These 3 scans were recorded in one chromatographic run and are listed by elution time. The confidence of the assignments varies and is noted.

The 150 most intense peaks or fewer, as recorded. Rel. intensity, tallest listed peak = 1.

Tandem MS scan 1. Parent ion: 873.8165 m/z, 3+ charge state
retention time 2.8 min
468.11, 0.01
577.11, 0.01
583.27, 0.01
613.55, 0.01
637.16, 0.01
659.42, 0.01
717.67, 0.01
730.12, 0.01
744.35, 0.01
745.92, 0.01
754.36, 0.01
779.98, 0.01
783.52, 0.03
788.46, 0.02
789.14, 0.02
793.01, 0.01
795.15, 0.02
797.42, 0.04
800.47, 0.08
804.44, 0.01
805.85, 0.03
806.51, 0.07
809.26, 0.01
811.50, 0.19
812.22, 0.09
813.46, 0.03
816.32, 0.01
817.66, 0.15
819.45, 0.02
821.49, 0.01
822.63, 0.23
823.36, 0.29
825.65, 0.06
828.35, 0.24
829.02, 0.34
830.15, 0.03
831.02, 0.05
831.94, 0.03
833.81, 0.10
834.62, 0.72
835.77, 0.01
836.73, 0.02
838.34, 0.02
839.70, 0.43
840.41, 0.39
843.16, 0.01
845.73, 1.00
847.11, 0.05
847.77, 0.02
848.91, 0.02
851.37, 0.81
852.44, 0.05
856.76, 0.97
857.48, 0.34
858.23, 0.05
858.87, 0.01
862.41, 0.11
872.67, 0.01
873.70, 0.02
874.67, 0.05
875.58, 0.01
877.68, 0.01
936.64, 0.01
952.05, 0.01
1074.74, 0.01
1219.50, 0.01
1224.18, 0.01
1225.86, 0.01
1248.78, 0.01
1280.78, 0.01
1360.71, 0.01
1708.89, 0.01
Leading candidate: no reliable match

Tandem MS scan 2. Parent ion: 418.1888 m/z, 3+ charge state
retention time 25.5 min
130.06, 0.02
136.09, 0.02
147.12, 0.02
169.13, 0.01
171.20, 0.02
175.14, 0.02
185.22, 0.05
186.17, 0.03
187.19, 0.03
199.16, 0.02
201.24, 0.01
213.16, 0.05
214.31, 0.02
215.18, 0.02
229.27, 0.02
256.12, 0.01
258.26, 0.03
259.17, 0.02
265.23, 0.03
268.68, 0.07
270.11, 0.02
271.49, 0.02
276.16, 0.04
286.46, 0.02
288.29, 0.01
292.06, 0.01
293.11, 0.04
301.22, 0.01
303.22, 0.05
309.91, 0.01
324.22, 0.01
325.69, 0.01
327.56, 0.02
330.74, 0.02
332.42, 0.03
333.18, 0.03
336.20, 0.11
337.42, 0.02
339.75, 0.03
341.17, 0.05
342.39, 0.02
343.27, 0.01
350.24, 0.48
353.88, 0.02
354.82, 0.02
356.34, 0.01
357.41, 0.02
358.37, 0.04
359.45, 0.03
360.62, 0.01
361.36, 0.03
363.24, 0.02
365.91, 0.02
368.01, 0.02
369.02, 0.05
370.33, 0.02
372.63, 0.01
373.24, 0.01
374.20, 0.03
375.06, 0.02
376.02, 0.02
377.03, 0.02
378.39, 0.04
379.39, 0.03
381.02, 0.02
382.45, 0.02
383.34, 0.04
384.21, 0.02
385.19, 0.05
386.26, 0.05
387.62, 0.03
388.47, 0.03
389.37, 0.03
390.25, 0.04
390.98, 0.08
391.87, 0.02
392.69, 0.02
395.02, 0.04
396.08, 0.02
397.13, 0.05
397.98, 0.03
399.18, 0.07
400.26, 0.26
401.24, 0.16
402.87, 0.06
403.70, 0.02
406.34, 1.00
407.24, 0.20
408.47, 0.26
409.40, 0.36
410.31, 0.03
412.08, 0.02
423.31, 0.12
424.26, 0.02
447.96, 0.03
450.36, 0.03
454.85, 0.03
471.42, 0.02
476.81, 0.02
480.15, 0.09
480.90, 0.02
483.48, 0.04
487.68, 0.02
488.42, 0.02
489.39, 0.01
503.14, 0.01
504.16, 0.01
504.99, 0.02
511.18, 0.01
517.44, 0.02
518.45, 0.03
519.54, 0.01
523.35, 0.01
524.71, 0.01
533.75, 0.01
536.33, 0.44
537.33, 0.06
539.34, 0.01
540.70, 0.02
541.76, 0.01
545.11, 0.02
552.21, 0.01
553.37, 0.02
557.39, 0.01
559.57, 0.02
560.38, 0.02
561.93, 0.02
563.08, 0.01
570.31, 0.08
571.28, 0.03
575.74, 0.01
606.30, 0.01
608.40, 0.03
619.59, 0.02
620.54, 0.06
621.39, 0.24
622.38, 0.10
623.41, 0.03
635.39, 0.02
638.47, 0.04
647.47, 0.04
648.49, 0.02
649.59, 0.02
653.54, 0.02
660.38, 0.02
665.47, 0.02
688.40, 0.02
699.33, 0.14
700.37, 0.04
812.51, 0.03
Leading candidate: EGTHYELM[Oxidation]EK
Confidence: almost certain, 98%
Mods: oxidation on M8 | Chemical formula: C53H81N13O20S | Calculated mass: 1251.5442 Da | Matched intensity: 20% | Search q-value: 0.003
Fragment assignments: b2 at 187.19, y2 at 276.16, b6-H2O++ or y8-H2O+++ at 350.24, y3 at 423.31, y3 isotope at 424.26, b8-H2O++ at 480.15, y4 at 536.33, y4 isotope at 537.33, b6-H2O at 699.33, b6-H2O isotope at 700.37

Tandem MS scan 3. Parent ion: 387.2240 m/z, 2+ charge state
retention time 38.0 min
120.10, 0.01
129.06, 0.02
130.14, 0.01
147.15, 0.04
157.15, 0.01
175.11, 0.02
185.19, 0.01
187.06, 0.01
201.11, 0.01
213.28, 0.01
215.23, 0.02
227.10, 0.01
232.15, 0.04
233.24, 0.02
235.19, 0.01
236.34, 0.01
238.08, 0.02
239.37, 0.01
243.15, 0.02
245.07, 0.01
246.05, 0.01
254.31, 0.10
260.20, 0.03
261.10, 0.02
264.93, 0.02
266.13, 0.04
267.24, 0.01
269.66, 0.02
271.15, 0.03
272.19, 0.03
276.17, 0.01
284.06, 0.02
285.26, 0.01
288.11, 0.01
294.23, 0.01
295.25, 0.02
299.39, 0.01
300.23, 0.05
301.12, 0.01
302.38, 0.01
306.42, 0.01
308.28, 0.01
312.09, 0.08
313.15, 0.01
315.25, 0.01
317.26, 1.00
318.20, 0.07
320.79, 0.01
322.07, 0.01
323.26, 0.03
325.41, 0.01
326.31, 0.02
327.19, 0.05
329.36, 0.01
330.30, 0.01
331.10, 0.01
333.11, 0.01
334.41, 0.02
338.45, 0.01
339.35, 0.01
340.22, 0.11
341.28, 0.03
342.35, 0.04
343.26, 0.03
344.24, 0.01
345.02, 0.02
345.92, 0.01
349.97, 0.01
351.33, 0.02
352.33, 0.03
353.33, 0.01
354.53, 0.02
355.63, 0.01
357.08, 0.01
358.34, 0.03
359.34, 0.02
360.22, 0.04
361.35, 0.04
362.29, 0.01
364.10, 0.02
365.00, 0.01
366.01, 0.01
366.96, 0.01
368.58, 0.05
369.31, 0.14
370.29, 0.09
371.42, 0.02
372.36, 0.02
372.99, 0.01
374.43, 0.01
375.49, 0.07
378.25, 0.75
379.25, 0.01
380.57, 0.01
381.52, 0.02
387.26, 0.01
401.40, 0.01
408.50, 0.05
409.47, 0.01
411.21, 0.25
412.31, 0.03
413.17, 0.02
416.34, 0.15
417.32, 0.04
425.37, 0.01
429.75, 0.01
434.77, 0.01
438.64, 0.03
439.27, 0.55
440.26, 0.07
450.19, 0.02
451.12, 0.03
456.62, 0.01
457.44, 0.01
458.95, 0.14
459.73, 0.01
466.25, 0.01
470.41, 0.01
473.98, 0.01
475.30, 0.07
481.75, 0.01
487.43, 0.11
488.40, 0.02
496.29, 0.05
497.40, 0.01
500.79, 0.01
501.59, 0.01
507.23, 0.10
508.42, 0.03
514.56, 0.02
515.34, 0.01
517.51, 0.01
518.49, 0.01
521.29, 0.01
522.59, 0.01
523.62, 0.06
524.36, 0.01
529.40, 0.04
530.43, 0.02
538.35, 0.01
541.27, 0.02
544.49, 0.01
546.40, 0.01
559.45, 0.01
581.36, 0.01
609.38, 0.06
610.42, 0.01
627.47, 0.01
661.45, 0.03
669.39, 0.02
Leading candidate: EDIVGLK
Confidence: more likely than not, 75%
Alternatives: anything else [less likely, 25%]
Fragment assignments: y1 at 147.15, y2-NH3 at 243.15, y2 at 260.20, y3-NH3 at 300.23, y3 at 317.26, b3-H2O at 340.22, p-H2O++ at 378.25, y4 at 416.34, y4 isotope at 417.32, b4-H2O at 439.27, b4-H2O isotope at 440.26, b5-H2O at 496.29, b5-H2O isotope at 497.40, y5 at 529.40, b6-H2O at 609.38, b6-H2O isotope at 610.42

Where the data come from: Taxon: Clostridioides difficile 050-P50-2011. Cells lysed by sonication in urea/thiourea/CHAPS buffer, acetone precipitation, SDS-PAGE with lanes cut into 10 slices, in-gel trypsin digestion; nanoLC (self-packed C18, 80 min acetic acid/acetonitrile gradient) on an Orbitrap Elite. Sample details: material: cells (cytoplasmic proteome); genotype: wild type; treatment: high iron; dose: 15 µM iron; time: exponential growth phase; medium: Clostridium difficile minimal medium (CDMM). Enzyme: trypsin. Data were collected with CID fragmentation on LTQ Orbitrap Elite. Fragment m/z values are accurate only to about 0.5.